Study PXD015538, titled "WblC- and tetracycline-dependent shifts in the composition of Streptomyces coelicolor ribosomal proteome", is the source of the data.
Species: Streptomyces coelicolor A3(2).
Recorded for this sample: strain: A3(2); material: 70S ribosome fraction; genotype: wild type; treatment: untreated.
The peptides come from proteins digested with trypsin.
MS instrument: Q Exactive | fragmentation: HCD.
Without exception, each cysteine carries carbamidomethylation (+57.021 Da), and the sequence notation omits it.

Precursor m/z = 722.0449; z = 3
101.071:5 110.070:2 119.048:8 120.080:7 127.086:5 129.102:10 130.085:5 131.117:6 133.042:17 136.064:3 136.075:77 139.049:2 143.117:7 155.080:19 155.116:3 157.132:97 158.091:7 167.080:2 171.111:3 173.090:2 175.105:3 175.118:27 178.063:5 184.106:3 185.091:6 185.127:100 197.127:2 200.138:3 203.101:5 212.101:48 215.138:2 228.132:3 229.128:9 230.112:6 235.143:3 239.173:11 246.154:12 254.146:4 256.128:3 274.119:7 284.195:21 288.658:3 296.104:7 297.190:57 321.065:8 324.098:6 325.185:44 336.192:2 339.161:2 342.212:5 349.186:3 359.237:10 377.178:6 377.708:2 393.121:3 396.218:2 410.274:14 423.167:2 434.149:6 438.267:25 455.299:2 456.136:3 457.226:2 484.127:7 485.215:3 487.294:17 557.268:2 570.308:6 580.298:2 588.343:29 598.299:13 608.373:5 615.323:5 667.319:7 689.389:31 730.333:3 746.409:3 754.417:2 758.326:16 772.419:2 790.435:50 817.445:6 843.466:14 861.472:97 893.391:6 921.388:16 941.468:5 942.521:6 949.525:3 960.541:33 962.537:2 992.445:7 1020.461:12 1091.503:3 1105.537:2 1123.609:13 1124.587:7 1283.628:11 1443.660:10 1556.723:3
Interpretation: ALVPGGILCCYVATTTQLAR
Confidence: high
Modified residues: only the fixed ones; Chemical formula: C94H158N26O28S2; Calculated monoisotopic mass: 2163.1180 Da; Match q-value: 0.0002; Neutral mass: 2163.113 Da; Order not shown by the fragments: A1-L2, P4-G5, G6-I7
Marked peaks:
- immonium Q, 101.071
- internal-PG-CO, 127.086
- immonium C(cam), 133.042
- immonium Y, 136.075
- internal-GI-CO, 143.117
- internal-PG, 155.080
- a2, 157.132
- y1-NH3, 158.091
- internal-GI, 171.111
- internal-AT, 173.090
- internal-TT-CO, 175.105
- y1, 175.118
- internal-TT-H2O, 185.091
- b2, 185.127
- internal-VP, 197.127
- internal-TT, 203.101
- internal-PGG, 212.101
- internal-GGI, 228.132
- y2-NH3, 229.128
- internal-TQ, 230.112
- y2, 246.154
- internal-VPG, 254.146
- internal-LC, 274.119
- b3, 284.195
- internal-CY-CO, 296.104
- internal-CC, 321.065
- internal-CY, 324.098
- internal-PGGI, 325.185
- y6-H2O++, 336.192
- y3-NH3, 342.212
- y3, 359.237
- a5, 410.274
- internal-CYV, 423.167
- internal-LCC, 434.149
- b5, 438.267
- internal-CCY, 484.127
- y4, 487.294
- y5, 588.343
- internal-PGGILC, 598.299
- b7, 608.373
- y6, 689.389
- y7-H2O, 772.419
- y7, 790.435
- y8-H2O, 843.466
- y8, 861.472
- y9-H2O, 942.521
- y9, 960.541
- y10, 1123.609
- y11, 1283.628
- y12, 1443.660